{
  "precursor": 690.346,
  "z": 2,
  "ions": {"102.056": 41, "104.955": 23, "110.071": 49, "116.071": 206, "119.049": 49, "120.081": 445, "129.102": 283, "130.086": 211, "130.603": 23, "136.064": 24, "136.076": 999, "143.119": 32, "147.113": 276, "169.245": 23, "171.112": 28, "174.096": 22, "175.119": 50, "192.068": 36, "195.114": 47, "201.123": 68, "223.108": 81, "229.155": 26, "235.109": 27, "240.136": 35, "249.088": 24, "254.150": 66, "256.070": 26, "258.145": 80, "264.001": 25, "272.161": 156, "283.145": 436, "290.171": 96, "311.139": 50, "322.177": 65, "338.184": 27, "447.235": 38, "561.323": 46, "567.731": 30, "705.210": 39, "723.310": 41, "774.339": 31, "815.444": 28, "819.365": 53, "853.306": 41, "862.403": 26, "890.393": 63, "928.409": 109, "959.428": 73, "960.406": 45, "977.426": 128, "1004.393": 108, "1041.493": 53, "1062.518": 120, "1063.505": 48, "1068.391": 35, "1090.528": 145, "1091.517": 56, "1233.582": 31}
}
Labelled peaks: 147.113: y1 +K, 290.171: y2 +E[+14.0157], 561.323: y5 +ASL, 819.365: b7, 890.393: b8 +A, 977.426: b9 +S, 1090.528: b10 +L, 1233.582: b11 +E[+14.0157], 129.102: y1-H2O, 130.086: y1-NH3, 272.161: y2-H2O, 959.428: b9-H2O, 960.406: b9-NH3, 862.403: a8, 1062.518: a10
Top hit: STDRDMIASLE[+14.0157]K
Est. probability: 40%

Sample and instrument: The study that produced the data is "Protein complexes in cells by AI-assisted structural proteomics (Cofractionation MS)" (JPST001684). The sample material stems from Bacillus subtilis subsp. subtilis str. 168. Recorded for this sample: strain: 168. Digest: trypsin. What were the spectra measured on? Q Exactive.